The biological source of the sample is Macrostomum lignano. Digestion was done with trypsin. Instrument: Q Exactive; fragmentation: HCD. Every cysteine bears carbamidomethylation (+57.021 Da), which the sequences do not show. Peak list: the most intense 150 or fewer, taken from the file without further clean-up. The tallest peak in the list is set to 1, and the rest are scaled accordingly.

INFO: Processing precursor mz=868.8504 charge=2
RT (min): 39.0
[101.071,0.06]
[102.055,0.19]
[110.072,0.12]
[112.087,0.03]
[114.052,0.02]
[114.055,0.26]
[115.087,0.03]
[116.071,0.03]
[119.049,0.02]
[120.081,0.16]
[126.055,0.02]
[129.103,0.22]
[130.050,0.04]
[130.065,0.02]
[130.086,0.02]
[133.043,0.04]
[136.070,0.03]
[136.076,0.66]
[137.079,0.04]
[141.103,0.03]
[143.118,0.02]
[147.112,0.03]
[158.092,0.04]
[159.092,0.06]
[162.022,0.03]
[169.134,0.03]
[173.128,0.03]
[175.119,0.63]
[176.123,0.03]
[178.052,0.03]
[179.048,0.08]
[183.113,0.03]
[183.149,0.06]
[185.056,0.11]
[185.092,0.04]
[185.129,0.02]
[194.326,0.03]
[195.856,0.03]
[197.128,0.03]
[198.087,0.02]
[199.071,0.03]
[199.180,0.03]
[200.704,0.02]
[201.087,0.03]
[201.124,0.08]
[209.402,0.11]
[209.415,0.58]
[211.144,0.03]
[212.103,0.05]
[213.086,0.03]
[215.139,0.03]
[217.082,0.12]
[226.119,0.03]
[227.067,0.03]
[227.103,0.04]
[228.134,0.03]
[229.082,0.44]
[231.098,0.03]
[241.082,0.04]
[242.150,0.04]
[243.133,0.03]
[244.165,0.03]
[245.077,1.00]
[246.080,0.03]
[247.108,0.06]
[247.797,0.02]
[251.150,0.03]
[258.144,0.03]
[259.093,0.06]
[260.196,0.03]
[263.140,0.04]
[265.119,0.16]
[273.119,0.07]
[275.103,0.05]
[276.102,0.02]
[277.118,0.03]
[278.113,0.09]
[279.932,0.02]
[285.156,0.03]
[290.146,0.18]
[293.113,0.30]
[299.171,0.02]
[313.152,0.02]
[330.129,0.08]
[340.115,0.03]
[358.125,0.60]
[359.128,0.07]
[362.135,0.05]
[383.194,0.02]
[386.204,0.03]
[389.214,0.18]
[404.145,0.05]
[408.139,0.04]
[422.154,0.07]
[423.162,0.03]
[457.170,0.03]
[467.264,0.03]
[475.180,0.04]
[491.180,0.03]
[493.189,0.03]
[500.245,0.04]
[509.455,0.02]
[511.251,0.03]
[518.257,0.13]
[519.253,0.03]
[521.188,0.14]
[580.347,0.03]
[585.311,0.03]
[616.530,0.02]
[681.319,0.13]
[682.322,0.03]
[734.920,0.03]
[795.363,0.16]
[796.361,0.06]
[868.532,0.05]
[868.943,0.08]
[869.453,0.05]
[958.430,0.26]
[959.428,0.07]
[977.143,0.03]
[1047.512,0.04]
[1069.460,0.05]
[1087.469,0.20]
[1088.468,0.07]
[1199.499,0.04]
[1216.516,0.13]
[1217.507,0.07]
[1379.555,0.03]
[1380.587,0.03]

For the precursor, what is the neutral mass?
Result 1735.686 Da; calc: (m/z − 1.00728) × 2.

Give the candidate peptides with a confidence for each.
(+42.01)-ADEYEEYNYEVDR, 0.99

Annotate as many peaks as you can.
175.119 y1; 290.146 y2; 389.214 y3; 518.257 y4; 681.319 y5; 795.363 y6; 958.430 y7; 1087.469 y8; 1216.516 y9; 114.055 b1; 229.082 b2; 358.125 b3; 521.188 b4; 158.092 y1-NH3; 273.119 y2-NH3; 500.245 y4-H2O; 1069.460 y8-H2O; 340.115 b3-H2O; 201.087 a2; 330.129 a3; 217.082 int. DE-CO; 227.067 int. DE-H2O; 231.098 int. EE-CO; 241.082 int. EE-H2O; 245.077 int. DE; 259.093 int. EE; 265.119 int. EY-CO; 275.103 int. EY-H2O; 278.113 int. YN; 293.113 int. EY; 404.145 int. EYE-H2O; 408.139 int. DEY; 422.154 int. EYE; 102.055 imm E; 112.087 imm R-NH3; 136.076 imm Y; 137.079 imm Y 13C; 176.123 y1 13C; 246.080 int. DE 13C; 359.128 b3 13C; 682.322 y5 13C; 796.361 y6 13C; 959.428 y7 13C; 1088.468 y8 13C

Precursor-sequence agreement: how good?
The computed m/z is 868.8497; the error is therefore +0.8 ppm.

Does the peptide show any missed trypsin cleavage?
None present.

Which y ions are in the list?
y1, y2, y3, y4, y5, y6, y7, y8 and y9.

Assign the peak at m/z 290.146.
The signal at m/z 290.146 corresponds to y2, namely the last 2 residues (DR), charge 1+.